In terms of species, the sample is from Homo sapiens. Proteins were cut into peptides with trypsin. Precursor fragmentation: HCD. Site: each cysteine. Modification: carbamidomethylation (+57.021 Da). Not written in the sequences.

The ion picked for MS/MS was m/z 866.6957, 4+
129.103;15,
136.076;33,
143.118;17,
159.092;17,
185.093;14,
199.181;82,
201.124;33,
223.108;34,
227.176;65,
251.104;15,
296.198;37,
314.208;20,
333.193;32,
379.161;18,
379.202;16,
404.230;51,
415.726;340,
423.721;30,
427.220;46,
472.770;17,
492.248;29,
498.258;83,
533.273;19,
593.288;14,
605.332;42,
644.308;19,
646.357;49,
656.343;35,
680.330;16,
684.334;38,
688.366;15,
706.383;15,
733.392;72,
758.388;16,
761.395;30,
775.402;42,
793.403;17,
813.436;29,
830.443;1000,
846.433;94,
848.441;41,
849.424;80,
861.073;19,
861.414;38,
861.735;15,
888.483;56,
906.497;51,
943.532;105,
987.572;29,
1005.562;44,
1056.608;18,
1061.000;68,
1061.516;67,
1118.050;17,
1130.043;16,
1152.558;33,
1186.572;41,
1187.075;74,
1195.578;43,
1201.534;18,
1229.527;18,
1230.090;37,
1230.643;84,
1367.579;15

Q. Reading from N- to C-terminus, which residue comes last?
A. Lysine, K.

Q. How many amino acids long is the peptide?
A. Its length is 31 residues.

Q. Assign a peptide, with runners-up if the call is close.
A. LLSYQTSLVSDGETWHVM(ox)GISSLLPSLEAWK
Probability correct: 0.99
Alternatives: none close

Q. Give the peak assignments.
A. y(7) at 830.44; y(7)²⁺ at 415.73; y(8) at 943.53; int PSLEA at 498.26; a(2) at 199.18; y(21)²⁺ M+1 at 1187.08; y(6) at 733.39; b(19)²⁺ at 1061.00; b(2) at 227.18; b(8)-H2O at 888.48; y(3) at 404.23; b(8) at 906.50; y(5) at 646.36; int PSLE at 427.22; b(9) at 1005.56; b(22)-H2O²⁺ at 1195.58; b(5) at 605.33; b(7)-H2O at 775.40; y(21)²⁺ at 1186.57; int PSLEAW at 684.33; b(3)-H2O at 296.20; y(22)²⁺ at 1230.09; int SY-CO at 223.11; Y immonium at 136.08; b(21)-NH3²⁺ at 1152.56; int LS at 201.12; y(2) at 333.19; int LSYQ at 492.25; b(3) at 314.21; y(4) at 533.27; y(9) at 1056.61; int SYQ at 379.16; W immonium at 159.09; b(7) at 793.40; b(6)-H2O at 688.37; y(1)-H2O at 129.10; b(6) at 706.38; int SY at 251.10; int PS at 185.09